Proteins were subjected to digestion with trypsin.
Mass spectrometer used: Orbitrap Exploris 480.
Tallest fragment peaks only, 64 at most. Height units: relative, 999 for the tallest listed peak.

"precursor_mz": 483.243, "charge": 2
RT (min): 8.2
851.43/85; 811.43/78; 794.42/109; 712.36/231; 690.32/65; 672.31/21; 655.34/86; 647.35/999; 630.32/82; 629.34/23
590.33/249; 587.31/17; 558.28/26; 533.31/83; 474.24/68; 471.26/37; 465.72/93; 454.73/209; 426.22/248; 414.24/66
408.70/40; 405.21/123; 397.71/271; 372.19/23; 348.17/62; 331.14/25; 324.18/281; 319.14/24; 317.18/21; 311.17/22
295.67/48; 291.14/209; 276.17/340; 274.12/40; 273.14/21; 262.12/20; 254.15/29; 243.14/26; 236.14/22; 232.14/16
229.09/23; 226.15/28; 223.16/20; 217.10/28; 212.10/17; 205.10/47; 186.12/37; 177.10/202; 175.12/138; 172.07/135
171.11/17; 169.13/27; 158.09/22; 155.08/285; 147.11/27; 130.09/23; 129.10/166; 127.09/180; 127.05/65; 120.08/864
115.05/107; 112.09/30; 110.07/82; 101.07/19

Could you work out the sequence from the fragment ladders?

With a charge of 2+, the precursor at m/z 483.243 amounts to 964.471 Da as a neutral molecule.

The y ladder begins at 19.018 (water plus a proton) and is read from the C-terminus:
y1 175.12: +156.10 = R
y2 276.17: +101.05 = T
y3 405.21: +129.04 = E
y4 533.31: +128.10 = K
y5 590.33: +57.02 = G
y6 647.35: +57.02 = G
y7 794.42: +147.07 = F
y8 851.43: +57.01 = G
From the end of the y ladder to the whole peptide (MH+): 114.05 = possibly N, or G + G

Here is the b series, read from the N-terminus and starting from a proton (1.007):
b ion 115.05: +114.04 = possibly N, or G + G
b ion 172.07: +57.02 = G
b ion 319.14: +147.07 = F
b ion 690.32: +371.18 = a gap of unknown composition
Delta (MH+ - H2O - last b): 257.15 = a gap consistent with E + K, or R + T

So far the sequence reads <114.04>GFGGKETR, with masses in place of the unread parts.

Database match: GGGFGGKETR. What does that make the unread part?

114.04 Da is GG, whose residues add up to 114.043.
Calculated mass 964.473 Da; observed 964.471 Da.

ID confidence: 0.99
Fragment matches:
mz,ion
175.12,y1 +R
276.17,y2 +T
405.21,y3 +E
533.31,y4 +K
590.33,y5 +G
295.67,y5++
647.35,y6 +G
324.18,y6++
794.42,y7 +F
397.71,y7++
851.43,y8 +G
426.22,y8++
454.73,y9++ +G
115.05,b2 +GG
172.07,b3 +G
319.14,b4 +F
690.32,b8
158.09,y1-NH3
629.34,y6-H2O
630.32,y6-NH3
672.31,b8-H2O
291.14,a4
474.24,prec-H2O++
177.10,internal-GF-CO
186.12,internal-GK
205.10,internal-GF
243.14,internal-GGK
262.12,internal-GGF
372.19,internal-GGKE
112.09,immonium R-NH3
120.08,immonium F